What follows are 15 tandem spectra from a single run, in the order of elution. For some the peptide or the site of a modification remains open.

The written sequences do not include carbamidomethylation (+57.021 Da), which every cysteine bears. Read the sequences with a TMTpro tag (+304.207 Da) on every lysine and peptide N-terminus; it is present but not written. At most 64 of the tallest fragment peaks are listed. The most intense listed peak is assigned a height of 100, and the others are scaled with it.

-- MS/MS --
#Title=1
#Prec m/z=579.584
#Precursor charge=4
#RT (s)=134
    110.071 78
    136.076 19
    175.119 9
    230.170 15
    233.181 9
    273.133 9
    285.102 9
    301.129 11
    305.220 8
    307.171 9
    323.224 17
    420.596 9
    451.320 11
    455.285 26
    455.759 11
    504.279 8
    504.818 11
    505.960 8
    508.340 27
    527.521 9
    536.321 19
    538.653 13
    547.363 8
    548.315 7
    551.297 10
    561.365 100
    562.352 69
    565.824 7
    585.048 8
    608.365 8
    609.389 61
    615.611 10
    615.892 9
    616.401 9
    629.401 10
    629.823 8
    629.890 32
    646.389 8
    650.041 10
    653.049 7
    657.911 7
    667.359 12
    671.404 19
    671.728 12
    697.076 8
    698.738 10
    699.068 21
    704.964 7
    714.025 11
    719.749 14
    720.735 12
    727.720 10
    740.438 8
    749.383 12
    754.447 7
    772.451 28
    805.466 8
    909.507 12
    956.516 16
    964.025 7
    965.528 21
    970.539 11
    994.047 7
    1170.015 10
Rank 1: KGDVLHM[+15.9949]HYTGK isolated at M+1 [very high]
Formula: C85[13C]21H171N21[15N]6O27S
Matched intensity: 43%
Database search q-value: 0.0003
Stretches of unproven order: K1-D3
Assignments: immonium H (110.071), immonium Y (136.076), int HY-CO (273.133), int HM[+15.9949] (285.102), int HY (301.129), y1+ (451.320), b3++ (455.285), b4++ (504.818), y2+ (508.340), b5++ (561.365), y3+ (609.389), b6++ (629.890), y4-H2O+ (754.447), y4+ (772.451), y5+ (909.507)

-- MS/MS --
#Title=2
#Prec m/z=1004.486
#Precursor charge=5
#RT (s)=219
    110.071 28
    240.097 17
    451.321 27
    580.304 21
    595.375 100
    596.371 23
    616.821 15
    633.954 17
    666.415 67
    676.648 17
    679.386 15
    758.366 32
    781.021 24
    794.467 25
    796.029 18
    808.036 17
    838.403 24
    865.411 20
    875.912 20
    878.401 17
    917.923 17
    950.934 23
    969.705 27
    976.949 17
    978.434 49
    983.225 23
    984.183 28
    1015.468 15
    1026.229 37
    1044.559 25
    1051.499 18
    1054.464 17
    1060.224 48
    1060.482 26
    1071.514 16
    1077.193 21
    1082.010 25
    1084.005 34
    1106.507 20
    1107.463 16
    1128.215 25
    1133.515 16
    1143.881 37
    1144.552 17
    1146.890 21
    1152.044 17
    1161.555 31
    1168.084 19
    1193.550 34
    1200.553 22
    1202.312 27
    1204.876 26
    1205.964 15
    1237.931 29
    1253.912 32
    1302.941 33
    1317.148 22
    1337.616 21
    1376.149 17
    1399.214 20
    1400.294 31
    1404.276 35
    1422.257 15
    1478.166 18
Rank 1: M[+15.9949]QVDQEEPHVEEQQQQTPAENKAESEEMETSQAGSK isolated at M+3 [low]; M[+15.9949]QVDQEEPHVEEQ[+0.9840]QQQTPAENKAESEEMETSQAGSK isolated at M+2 [very low]
Assignments for the leading candidate: immonium H (110.071), y1+ (451.321), b2+ (580.304), y3+ (595.375), y4+ (666.415), b3+ (679.386), y5+ (794.467), b6+ (1051.499), b16-H2O++ (1133.515)

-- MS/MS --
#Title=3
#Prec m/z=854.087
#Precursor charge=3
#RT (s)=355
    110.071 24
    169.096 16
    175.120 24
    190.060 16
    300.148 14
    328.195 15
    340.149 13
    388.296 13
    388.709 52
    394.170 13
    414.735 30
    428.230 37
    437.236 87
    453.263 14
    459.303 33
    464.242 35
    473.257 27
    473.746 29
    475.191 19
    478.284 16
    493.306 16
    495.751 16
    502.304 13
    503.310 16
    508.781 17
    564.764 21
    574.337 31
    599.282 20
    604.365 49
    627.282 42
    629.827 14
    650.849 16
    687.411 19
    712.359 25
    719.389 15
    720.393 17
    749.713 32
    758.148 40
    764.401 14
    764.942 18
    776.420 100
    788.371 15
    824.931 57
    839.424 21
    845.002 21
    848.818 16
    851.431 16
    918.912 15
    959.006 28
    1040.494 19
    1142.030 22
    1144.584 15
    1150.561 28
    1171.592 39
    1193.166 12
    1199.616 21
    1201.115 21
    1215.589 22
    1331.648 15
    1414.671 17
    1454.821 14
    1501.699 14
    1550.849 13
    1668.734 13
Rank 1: DALDGPAAEAEPEHSFDGLRR isolated at M+3 [low]
Assignments: immonium H (110.071), y1+ (175.120), b3+ (604.365), b4+ (719.389), b4+ 13C (720.393), b5+ (776.420), b9+ (1144.584)

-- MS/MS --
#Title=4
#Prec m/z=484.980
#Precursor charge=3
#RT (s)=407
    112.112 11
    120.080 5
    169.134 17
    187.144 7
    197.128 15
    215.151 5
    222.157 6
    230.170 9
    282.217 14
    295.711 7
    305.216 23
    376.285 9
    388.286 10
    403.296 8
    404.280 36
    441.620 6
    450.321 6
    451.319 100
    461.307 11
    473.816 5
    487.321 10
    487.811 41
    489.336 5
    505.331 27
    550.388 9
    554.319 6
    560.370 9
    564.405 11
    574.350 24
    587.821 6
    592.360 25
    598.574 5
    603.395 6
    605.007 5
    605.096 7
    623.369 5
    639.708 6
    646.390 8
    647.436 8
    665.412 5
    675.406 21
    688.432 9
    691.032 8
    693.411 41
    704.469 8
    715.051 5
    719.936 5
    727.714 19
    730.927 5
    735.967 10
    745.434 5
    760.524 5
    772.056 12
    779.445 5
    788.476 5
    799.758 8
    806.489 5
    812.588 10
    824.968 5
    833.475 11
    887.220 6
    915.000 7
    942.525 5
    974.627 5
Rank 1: VTSTLT[-18.0106]IK [high]
Formula: C54[13C]14H119N11[15N]4O18
Matched intensity: 51%
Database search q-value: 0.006
Stretches of unproven order: none
Assignments: int LT[-18.0106]-CO (169.134), int LT[-18.0106] (197.128), whole tag (305.216), a1+ (376.285), b1+ (404.280), y1+ (451.319), b2-H2O+ (487.321), b2+ (505.331), y2+ (564.405), b3-H2O+ (574.350), b3+ (592.360), y3+ (647.436), a4+ (665.412), b4-H2O+ (675.406), b4+ (693.411), y4+ (760.524), b5-H2O+ (788.476), b5+ (806.489)

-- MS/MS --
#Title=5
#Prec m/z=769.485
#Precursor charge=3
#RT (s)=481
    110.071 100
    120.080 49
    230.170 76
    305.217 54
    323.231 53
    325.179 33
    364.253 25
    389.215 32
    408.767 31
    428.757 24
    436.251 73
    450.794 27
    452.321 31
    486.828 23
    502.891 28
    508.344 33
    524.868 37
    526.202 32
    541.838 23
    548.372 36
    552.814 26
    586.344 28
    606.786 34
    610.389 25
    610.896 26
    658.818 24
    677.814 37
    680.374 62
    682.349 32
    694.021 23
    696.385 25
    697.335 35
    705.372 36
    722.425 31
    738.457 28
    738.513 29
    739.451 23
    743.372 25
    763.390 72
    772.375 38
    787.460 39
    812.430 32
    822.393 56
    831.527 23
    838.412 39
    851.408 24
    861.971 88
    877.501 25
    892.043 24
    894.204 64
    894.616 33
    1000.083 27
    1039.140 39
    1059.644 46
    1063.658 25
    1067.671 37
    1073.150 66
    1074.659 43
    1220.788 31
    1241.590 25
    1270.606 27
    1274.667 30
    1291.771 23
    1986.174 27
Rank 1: no reliable match

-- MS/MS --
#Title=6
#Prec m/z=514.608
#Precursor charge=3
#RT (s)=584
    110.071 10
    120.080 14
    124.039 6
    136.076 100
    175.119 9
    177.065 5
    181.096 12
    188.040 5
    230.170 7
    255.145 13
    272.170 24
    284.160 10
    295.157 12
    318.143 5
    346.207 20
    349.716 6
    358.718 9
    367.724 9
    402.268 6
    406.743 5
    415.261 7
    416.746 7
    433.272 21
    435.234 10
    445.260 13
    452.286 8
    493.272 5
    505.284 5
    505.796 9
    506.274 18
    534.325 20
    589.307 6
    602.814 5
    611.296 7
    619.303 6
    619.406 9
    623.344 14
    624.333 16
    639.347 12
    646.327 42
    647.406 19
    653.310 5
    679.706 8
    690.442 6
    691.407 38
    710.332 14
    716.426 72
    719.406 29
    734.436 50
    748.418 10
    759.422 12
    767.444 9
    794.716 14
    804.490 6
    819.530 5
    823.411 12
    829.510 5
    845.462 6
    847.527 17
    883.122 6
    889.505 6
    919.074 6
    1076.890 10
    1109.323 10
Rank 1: unknown

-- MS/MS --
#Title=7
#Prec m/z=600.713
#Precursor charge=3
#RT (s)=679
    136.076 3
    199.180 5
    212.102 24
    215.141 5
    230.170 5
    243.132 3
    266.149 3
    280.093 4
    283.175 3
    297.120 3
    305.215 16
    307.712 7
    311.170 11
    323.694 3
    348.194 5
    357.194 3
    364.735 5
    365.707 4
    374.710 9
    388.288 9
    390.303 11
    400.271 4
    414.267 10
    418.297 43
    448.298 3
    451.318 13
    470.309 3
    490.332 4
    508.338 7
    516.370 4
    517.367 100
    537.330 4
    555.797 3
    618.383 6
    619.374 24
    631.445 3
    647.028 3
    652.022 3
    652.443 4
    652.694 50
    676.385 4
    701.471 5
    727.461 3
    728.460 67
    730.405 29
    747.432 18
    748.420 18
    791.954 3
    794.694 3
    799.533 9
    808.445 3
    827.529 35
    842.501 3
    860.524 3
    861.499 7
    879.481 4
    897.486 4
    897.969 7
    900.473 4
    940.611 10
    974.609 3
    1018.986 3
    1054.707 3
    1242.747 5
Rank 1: IVPNVLLE[-18.0106]QGK [high]
Formula: C71[13C]14H144N16[15N]4O21
Matched intensity: 64%
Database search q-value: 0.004
Stretches of unproven order: P3-N4, E8-Q9
Assignments: int PN (212.102), int E[-18.0106]QG (297.120), whole tag (305.215), int VPN (311.170), y4-NH3++ (365.707), a1+ (390.303), b1+ (418.297), y1+ (451.318), y2-H2O+ (490.332), y2+ (508.338), b2+ (517.367), y3-H2O+ (618.383), y3-NH3+ (619.374), b4+ (728.460), y4-NH3+ (730.405), y4+ (747.432), a5+ (799.533), b5+ (827.529), y5-H2O+ (842.501), b6+ (940.611)

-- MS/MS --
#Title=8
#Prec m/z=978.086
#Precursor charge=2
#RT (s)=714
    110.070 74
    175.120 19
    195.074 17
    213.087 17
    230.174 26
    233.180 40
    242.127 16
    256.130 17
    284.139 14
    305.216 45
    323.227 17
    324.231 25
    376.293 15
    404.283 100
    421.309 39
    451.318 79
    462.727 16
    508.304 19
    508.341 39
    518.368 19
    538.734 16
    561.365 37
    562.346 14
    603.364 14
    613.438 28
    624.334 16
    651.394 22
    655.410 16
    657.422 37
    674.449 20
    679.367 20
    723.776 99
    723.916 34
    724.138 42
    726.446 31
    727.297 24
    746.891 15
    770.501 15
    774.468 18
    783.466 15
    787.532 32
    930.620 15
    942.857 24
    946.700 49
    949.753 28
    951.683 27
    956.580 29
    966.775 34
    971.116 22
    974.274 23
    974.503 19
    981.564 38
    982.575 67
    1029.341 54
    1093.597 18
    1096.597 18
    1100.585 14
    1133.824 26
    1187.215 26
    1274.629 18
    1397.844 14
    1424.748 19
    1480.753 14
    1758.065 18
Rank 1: VRLLADPTGAFGK isolated at M+2 [high]
Formula: C77[13C]14H151N19[15N]4O23
Matched intensity: 24%
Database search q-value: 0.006
Stretches of unproven order: R2-A5, P7-T8
Assignments: whole tag (305.216), b1+ (404.283), y1+ (451.318), y2+ (508.341), y3+ (655.410), y4+ (726.446), y5+ (783.466), y7+ (981.564), y7+ 13C (982.575), y8+ (1096.597)

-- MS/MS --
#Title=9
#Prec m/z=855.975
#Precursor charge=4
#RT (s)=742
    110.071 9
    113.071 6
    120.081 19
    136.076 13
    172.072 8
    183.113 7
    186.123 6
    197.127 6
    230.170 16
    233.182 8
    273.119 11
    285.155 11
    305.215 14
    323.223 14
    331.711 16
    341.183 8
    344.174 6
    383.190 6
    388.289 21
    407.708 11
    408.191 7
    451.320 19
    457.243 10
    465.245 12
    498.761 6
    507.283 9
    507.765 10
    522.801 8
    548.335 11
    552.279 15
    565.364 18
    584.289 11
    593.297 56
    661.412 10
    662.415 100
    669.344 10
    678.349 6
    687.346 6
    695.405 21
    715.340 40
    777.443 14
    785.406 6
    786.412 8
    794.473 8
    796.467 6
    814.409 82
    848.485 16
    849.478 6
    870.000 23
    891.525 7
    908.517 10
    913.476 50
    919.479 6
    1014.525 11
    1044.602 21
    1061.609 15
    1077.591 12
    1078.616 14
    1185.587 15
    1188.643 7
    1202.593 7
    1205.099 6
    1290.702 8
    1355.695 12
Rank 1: CSYVVTNGLGINVFKDPVADPNK isolated at M+1 [very high]
Formula: C135[13C]21H250N32[15N]6O44S
Matched intensity: 66%
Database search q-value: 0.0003
Stretches of unproven order: N7-G8, I11-V13, K15-D16, P17-V18
Assignments: immonium F (120.081), immonium Y (136.076), int NG (172.072), int PV (197.127), int TNG (273.119), int NGL (285.155), whole tag (305.215), y3++ (331.711), int DPVA (383.190), y1+ (451.320), b1+ (465.245), y7++ (522.801), y2-NH3+ (548.335), b2+ (552.279), y2+ (565.364), y3+ (662.415), a3+ (687.346), int FKD (695.405), b3+ (715.340), y4+ (777.443), a4+ (786.412), int VFKD (794.473), y9++ (796.467), b4+ (814.409), y5+ (848.485), y10++ (870.000), b5+ (913.476), b6+ (1014.525), y7+ (1044.602), y14++ (1061.609), b8+ (1185.587), b16++ (1188.643), b10+ (1355.695)

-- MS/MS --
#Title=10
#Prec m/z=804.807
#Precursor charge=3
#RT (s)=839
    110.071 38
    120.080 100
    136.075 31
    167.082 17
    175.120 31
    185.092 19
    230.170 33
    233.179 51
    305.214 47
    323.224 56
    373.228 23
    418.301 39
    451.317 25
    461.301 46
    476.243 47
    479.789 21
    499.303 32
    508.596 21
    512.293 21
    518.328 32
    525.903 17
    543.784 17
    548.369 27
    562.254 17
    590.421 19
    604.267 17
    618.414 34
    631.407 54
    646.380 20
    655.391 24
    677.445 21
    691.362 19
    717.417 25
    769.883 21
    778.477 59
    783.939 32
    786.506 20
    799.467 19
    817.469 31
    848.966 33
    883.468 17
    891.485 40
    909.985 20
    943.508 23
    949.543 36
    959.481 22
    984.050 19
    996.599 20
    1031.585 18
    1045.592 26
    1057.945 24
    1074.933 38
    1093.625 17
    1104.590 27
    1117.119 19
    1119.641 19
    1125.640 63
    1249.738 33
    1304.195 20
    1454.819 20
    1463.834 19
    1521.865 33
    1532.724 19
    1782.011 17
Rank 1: GVGLFIGVDLIKDEATR isolated at M+1 [very high]
Formula: C97[13C]14H185N23[15N]4O31
Matched intensity: 29%
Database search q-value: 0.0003
Stretches of unproven order: G1-V2, I6-G7, V8-D9, K12-D13, E14-T16
Assignments: immonium F (120.080), y1+ (175.120), whole tag (305.214), b2+ (461.301), y4+ (476.243), y6++ (512.293), b3+ (518.328), b4+ (631.407), b5+ (778.477), y12++ (817.469), y7-NH3+ (1119.641), y8+ (1249.738), y10+ (1463.834)

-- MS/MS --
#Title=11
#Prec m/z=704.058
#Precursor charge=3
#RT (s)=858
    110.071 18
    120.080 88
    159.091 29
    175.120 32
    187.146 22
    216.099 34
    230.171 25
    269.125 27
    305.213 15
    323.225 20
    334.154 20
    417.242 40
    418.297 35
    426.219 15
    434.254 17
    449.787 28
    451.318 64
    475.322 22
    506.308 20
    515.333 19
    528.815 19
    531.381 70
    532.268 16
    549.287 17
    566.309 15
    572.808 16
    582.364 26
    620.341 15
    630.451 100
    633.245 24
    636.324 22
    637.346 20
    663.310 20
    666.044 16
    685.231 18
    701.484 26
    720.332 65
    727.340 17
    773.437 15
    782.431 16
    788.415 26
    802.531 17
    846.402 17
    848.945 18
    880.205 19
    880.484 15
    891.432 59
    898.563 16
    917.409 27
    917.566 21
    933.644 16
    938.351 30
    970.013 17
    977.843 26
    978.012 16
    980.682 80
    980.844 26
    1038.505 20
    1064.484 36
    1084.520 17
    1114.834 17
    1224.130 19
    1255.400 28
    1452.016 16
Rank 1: ILVATN[+0.9840]LFGRGMDIER [high]
Formula: C87[13C]7H157N23[15N]2O27S
Matched intensity: 31%
Stretches of unproven order: L7-R10, I14-E15
Assignments: immonium F (120.080), y1+ (175.120), whole tag (305.213), y3+ (417.242), b1+ (418.297), b2+ (531.381), y4+ (532.268), b3+ (630.451), y5+ (663.310), b4+ (701.484), y6+ (720.332), b5+ (802.531), b6+ (917.566)

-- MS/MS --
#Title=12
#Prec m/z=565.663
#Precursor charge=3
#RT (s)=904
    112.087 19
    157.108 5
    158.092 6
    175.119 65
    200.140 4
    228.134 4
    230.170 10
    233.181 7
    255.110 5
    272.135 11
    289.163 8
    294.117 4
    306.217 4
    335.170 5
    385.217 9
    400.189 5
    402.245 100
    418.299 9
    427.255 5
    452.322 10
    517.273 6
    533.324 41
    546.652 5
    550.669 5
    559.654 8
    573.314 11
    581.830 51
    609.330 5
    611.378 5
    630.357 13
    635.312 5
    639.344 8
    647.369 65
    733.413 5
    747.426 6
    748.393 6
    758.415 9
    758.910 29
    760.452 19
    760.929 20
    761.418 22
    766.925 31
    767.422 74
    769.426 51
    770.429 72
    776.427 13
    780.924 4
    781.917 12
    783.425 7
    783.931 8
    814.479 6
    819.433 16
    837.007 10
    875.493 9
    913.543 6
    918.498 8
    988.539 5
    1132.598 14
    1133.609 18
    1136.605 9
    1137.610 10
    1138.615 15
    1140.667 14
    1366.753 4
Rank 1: unassigned

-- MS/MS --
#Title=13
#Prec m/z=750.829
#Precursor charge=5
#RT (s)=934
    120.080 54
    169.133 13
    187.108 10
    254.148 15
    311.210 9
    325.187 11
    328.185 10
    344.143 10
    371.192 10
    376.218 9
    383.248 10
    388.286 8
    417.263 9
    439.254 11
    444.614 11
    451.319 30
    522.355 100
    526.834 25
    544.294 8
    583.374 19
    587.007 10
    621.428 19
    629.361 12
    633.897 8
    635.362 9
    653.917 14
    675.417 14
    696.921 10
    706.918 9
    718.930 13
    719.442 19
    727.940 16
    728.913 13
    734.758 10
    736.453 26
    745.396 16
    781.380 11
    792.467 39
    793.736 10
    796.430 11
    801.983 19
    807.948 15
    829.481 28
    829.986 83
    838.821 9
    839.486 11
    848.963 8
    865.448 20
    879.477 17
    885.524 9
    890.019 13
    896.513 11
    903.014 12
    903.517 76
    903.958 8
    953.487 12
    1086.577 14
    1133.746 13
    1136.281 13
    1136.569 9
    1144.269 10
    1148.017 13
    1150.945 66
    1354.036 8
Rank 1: KLDSLTTSFGFPVGAATLVDEVGVDVAK isolated at M+1 [high]
Formula: C152[13C]21H281N33[15N]6O51
Matched intensity: 50%
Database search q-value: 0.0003
Stretches of unproven order: K1-S4, T7-S8, F9-G10, P12-V24
Assignments: immonium F (120.080), int PVG (254.148), int PVGA (325.187), int LVD (328.185), int VDE (344.143), int VGVD (371.192), y1+ (451.319), y2+ (522.355), b4++ (526.834), b5++ (583.374), y3+ (621.428), b6++ (633.897), b7-H2O++ (675.417), b8-H2O++ (718.930), b8++ (727.940), y4+ (736.453), b9-H2O++ (792.467), b10++ (829.986), b11++ (903.517)

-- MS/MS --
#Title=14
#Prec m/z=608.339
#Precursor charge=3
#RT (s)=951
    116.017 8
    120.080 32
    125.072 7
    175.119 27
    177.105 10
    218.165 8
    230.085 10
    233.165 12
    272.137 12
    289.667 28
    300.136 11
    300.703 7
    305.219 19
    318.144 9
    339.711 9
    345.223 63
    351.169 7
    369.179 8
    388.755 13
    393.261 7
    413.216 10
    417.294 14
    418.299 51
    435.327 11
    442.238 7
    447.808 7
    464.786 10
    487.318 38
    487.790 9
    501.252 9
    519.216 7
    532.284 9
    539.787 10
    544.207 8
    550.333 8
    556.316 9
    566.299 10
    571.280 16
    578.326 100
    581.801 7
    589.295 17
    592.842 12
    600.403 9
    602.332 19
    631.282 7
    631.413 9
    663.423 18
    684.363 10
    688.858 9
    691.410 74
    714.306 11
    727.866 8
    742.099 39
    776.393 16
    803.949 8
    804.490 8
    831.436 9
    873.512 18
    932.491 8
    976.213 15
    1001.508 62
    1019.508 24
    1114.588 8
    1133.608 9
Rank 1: LCLISTFLED[-18.0106]GIR [moderate]; LCLISTFLE[-18.0106]DGIR [very low]
Assignments for the leading candidate: immonium F (120.080), y1+ (175.119), y3+ (345.223), b1+ (418.299), y4+ (442.238), y9-H2O++ (501.252), a2+ (550.333), y5+ (571.280), b2+ (578.326), precursor-H2O+++ (602.332), a3+ (663.423), y6+ (684.363), b3+ (691.410), b4+ (804.490), y7+ (831.436), b5-H2O+ (873.512), y8+ (932.491), y9-H2O+ (1001.508), y9+ (1019.508), y10-H2O+ (1114.588)

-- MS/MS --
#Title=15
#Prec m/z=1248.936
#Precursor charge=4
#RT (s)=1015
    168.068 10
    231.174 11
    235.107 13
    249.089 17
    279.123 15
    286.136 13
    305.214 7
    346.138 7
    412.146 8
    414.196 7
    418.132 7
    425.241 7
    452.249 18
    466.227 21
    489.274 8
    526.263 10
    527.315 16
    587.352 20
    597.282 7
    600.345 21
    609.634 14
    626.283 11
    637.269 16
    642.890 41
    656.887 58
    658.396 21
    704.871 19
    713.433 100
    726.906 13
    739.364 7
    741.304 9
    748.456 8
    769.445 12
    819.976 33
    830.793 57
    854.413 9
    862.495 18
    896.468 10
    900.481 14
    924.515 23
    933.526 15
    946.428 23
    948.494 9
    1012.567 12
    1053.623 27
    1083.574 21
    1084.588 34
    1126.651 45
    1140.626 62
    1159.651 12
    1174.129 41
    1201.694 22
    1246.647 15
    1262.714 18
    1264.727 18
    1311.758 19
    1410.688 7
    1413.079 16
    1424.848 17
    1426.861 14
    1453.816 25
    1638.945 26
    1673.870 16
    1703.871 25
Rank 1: DKAEFILPN[+0.9840]GQEVDLPISYLTSVSSLIVWHPANPAEK isolated at M+1 [low]
Assignments: whole tag (305.214), int GQEV (414.196), int VDLP (425.241), b5++ (600.345), b6++ (656.887), b7++ (713.433), y10++ (726.906), y4+ (748.456), y5+ (862.495), y6+ (933.526), y7-H2O+ (1012.567), b14++ (1083.574)

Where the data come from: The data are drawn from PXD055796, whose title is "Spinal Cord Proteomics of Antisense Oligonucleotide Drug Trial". The sample is from Homo sapiens. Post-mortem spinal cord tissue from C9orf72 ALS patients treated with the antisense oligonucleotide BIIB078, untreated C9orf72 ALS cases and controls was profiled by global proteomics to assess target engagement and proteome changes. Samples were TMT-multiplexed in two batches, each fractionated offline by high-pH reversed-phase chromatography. Sample conditions: run type: fraction series; material: spinal cord tissue; extract: high-pH reversed-phase peptide fraction; fraction: 24. Digestion was done with trypsin. Fragmentation: HCD; instrument: Orbitrap Astral.